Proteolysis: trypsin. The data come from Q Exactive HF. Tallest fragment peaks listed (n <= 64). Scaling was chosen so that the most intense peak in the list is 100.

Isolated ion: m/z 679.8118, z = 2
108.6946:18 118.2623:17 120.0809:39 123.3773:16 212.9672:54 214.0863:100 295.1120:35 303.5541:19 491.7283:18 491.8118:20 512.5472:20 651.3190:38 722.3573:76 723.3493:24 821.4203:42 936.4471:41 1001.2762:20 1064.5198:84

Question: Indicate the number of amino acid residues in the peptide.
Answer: It has 11 residues.

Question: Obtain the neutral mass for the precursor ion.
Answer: 1357.609 Da, obtained as 2 × (m/z − 1.00728).

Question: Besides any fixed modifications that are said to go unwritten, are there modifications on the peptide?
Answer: Yes. On the peptide: oxidation on M2.

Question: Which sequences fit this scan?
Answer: FM(ox)QDVAAQNYR, probability 0.99

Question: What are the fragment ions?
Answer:
imm. F 120.0809
b2 295.1120
y5 651.3190
y6 722.3573
y7 821.4203
y8 936.4471
y9 1064.5198

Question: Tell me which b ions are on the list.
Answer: b2.

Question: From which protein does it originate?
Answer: WD repeat-containing protein 81 (WDR81, A0A3S5ZPK5), residues 137 to 147.

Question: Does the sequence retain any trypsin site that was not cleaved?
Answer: Missed sites: 0.